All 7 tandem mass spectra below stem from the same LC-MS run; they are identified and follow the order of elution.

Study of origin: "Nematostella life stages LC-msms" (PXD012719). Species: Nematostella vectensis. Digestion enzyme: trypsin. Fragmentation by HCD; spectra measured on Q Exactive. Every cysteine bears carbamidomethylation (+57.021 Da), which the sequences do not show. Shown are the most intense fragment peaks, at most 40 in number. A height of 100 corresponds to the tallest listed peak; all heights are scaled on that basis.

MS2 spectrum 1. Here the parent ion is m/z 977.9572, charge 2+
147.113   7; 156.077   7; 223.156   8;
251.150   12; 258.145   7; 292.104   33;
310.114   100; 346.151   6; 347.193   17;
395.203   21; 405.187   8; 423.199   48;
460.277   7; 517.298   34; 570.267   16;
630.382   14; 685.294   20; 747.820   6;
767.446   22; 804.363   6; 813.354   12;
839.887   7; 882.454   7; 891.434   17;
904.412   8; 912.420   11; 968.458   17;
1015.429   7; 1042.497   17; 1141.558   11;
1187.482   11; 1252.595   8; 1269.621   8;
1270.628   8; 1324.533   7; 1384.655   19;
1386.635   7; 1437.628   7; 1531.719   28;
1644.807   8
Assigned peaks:
147.113	y1
223.156	internal HL-CO
251.150	internal HL
258.145	y2-H2O
292.104	b3-H2O
310.114	b3
347.193	y3
395.203	a4
405.187	b4-H2O
423.199	b4
460.277	y4
517.298	y5
570.267	b5
630.382	y6
685.294	b6
747.820	b13++
767.446	y7
804.363	b14++
813.354	b7
839.887	b15++
891.434	y15++
904.412	b16++
912.420	b8
968.458	precursor-H2O++
1042.497	y9
1141.558	y10
1187.482	b10
1252.595	y11-NH3
1269.621	y11
1270.628	y11 13C
1324.533	b11
1384.655	y12
1437.628	b12
1531.719	y13
1644.807	y14
ID: GDHLFDQVCDHIGLAEK with an M+1 precursor
Certainty: firm, 99%
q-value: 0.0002; Protein match: FERM domain-containing protein (NEMVEDRAFT_v1g176215, A7T1E3); Order not fixed by the main ion series: G1-D2, C9-D10

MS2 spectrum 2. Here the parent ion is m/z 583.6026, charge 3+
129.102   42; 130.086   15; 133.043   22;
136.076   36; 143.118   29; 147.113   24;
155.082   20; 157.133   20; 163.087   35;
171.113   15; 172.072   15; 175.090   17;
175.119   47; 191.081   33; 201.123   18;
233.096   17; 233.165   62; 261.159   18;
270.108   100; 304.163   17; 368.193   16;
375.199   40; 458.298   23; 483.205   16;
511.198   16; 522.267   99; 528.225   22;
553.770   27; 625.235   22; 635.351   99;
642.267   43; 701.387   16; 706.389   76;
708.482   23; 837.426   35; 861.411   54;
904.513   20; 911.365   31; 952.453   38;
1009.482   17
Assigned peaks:
133.043	a1
155.082	internal GP
172.072	internal NG
175.119	y1
233.165	internal LF-CO
261.159	internal LF
270.108	internal PGD
304.163	y2
368.193	internal NGPV
375.199	y3
511.198	b5-NH3
522.267	y4
528.225	b5
553.770	y10++
625.235	b6-NH3
635.351	y5
642.267	b6
706.389	y6
837.426	y7
911.365	b9
952.453	y8
1009.482	y9
ID: CNGPVNPGDMALFAER with an M+1 precursor
Certainty: firm, 99%
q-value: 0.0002; Order not fixed by the main ion series: C1-V5

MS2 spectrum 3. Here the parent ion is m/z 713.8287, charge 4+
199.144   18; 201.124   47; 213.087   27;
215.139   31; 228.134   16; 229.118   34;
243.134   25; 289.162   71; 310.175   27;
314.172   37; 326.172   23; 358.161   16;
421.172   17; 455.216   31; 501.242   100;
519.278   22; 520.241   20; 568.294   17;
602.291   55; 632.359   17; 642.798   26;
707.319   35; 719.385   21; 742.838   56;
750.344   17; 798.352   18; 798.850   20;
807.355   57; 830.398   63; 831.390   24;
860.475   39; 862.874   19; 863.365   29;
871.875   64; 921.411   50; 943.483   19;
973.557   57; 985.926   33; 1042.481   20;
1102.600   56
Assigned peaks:
310.175	y2
358.161	internal EVE
421.172	b4
520.241	b5
642.798	y10++
707.319	y11++
742.838	y12++
750.344	b7-H2O
798.352	y13-H2O++
798.850	y13-NH3++
807.355	y13++
862.874	y14-H2O++
863.365	y14-NH3++
871.875	y14++
921.411	y15++
985.926	y16++
1042.481	y17++
ID: AAYDVFTLEVEEAESEEERGTWYK with an M+1 precursor
Certainty: good, 90%
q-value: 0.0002; Protein match: Fascin (NEMVEDRAFT_v1g182068, A7RUD3); Order not fixed by the main ion series: A1-D4, F6-T7, S15-W22, Y23-K24

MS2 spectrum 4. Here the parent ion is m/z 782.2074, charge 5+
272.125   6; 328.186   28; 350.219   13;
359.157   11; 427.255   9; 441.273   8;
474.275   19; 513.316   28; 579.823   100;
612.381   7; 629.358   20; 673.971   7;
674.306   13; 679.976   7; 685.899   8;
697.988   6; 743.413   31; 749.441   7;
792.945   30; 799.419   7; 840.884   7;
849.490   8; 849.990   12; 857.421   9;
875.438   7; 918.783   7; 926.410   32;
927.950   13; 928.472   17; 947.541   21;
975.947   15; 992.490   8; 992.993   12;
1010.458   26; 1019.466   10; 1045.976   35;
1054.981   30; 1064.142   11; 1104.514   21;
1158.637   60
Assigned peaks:
272.125	internal GDV
328.186	internal IVD
350.219	b3
359.157	internal GDVS
427.255	internal VIVD
441.273	internal IVDL
474.275	y9++
513.316	y5
579.823	y11++
612.381	y6
629.358	y12++
679.976	b19+++
685.899	y13++
743.413	y14++
749.441	y7
792.945	y15++
849.490	y16++
849.990	y16++ 13C
926.410	b17++
947.541	y9
975.947	b18++
1010.458	b19-H2O++
1019.466	b19++
1045.976	b20-H2O++
1054.981	b20++
1104.514	b21++
1158.637	y11
ID: IHVTFDDGDNISHDLGDVSAVIVDLVPNPTHVPIGAR with an M+2 precursor
Certainty: good, 90%
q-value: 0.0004; Protein match: Tudor domain-containing protein (NEMVEDRAFT_v1g248107, A7SYL7); Order not fixed by the main ion series: I1-V3, T4-D17, P27-N28, P29-T30, P33-R37

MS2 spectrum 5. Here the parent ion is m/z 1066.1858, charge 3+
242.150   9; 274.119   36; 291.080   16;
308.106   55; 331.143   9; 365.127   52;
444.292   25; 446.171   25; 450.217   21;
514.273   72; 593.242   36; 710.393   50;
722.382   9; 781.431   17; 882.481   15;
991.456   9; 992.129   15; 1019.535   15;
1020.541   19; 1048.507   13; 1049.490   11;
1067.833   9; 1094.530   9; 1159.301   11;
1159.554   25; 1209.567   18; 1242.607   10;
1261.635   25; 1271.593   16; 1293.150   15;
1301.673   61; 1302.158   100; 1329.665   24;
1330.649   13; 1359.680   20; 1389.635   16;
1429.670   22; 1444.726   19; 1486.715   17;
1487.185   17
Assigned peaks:
308.106	b2
331.143	internal CGL
365.127	b3
446.171	internal CGLD
514.273	y5
593.242	b5
710.393	y7
781.431	y8
882.481	y9
1019.535	y10
1020.541	y10 13C
1261.635	y12
1293.150	y24-NH3++
ID: FCGLDPSTTATFFFEIVNQHTAPVPQGGR with an M+2 precursor
Certainty: good, 90%
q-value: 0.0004; Protein match: Protein transport protein SEC23 (NEMVEDRAFT_v1g187740, A7SB00); Order not fixed by the main ion series: F1-C2, L4-D5, P6-V17, N18-Q19, P23-V24, P25-R29

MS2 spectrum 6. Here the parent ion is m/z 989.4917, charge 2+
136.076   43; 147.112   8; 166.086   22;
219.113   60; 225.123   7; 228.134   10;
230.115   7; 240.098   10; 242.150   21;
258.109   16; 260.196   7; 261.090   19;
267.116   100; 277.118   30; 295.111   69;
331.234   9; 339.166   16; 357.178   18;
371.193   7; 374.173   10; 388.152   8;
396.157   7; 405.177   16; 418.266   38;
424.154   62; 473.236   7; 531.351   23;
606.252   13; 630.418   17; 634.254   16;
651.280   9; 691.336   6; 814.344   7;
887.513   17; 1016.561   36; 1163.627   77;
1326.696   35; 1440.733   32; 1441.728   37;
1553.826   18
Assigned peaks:
136.076	imm(Y)
147.112	y1
228.134	internal LN
230.115	internal EQ-CO
240.098	internal EQ-H2O
258.109	internal EQ
260.196	y2
261.090	internal ME
267.116	a2
277.118	internal FE
295.111	b2
331.234	y3
339.166	internal ELN-H2O
357.178	internal ELN
374.173	internal MEL
396.157	a3
405.177	internal FEQ
418.266	y4
424.154	b3
531.351	y5
630.418	y6
634.254	b5-NH3
651.280	b5
814.344	b6
887.513	y8
1016.561	y9
1163.627	y10
1326.696	y11
1440.733	y12
1441.728	y12 13C
1553.826	y13
ID: YMELNYFEQEVLSAIK with an M+1 precursor
Certainty: firm, 99%
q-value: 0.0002; Protein match: HSac2 domain-containing protein (NEMVEDRAFT_v1g127574, A7SQI5); Order not fixed by the main ion series: Y1-M2, Q9-E10

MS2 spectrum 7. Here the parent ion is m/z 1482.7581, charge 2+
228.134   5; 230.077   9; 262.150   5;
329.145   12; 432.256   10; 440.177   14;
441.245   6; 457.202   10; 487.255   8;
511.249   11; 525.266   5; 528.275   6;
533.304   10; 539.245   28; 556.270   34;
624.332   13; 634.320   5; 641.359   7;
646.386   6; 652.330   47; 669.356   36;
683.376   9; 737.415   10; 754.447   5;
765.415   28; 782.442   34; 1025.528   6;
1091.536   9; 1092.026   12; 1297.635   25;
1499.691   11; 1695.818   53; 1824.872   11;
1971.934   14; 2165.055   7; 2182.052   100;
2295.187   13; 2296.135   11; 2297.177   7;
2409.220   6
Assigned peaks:
228.134	internal VAG
230.077	b2
262.150	y2
329.145	b3
432.256	y4
440.177	b5-NH3
457.202	b5
487.255	internal PIFE
528.275	a6
533.304	y5
539.245	b6-NH3
556.270	b6
641.359	a7
646.386	y6
652.330	b7-NH3
669.356	b7
683.376	internal PIFEPV
754.447	a8
765.415	b8-NH3
782.442	b8
1025.528	y9
1091.536	y20++
1297.635	y12
1499.691	y14
1695.818	y16
1824.872	y17
1971.934	y18
2165.055	y20-NH3
2182.052	y20
ID: DNVAGVLLPIFEPVSDGTNSYELTGLSR with an M+1 precursor
Certainty: firm, 98%
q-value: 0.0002; Protein match: V-type proton ATPase subunit D (NEMVEDRAFT_v1g104847, A7S4Z2); Order not fixed by the main ion series: D1-N2, A4-G5, P9-I10, P13-V14, S15-D16, G17-N19, S20-E22, G25-L26, S27-R28